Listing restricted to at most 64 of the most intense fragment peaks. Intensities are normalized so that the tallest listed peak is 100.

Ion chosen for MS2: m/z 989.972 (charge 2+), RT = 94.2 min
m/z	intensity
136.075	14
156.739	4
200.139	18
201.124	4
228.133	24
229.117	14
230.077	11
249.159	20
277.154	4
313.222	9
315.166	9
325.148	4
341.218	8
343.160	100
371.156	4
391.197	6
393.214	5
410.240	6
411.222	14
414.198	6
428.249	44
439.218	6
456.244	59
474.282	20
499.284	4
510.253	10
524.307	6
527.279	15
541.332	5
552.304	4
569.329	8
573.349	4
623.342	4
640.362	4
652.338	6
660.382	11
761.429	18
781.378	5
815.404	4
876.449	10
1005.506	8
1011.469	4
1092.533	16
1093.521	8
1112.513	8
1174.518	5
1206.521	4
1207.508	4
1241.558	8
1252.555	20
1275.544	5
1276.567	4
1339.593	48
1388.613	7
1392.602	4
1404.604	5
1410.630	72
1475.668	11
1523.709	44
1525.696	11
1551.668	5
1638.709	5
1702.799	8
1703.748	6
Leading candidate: IDNIIASC[Carbamidomethyl]SEDTSVRIW
Probability correct: 0.90
Modified residues: carbamidomethylation on C8; Formula: C84H135N23O30S; Theoretical neutral mass: 1977.9466 Da; Explained intensity: 71%; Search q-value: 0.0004; From protein: Coronin-2B (CORO2B, Q9UQ03); Position in protein: 99-115; Organism: Homo sapiens; Neutral mass: 1977.929 Da; Order taken from the database: I1-D2, R15-W17
Interpreted peaks: 200.139 int NI-CO, 201.124 a2, 228.133 int NI, 229.117 b2, 230.077 int DN, 315.166 a3, 325.148 b3-H2O, 341.218 int NII, 343.160 b3, 428.249 a4, 439.218 b4-NH3, 456.244 b4, 474.282 y3, 541.332 a5, 552.304 b5-NH3, 569.329 b5, 573.349 y4, 623.342 b6-NH3, 640.362 b6, 660.382 y5, 761.429 y6, 876.449 y7, 1005.506 y8, 1092.533 y9, 1252.555 y10, 1339.593 y11, 1392.602 y12-H2O, 1410.630 y12, 1523.709 y13

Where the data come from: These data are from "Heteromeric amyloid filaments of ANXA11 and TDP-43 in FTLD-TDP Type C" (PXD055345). Taxonomy: Homo sapiens. The sample: material: prefrontal cortex, sarkosyl-insoluble filament extract; clinical group: FTLD-TDP type C; extract: sarkosyl-insoluble, chymotrypsin digest; fraction: 5. Protease used: chymotrypsin. Precursors were fragmented using HCD; instrument: Q Exactive Plus.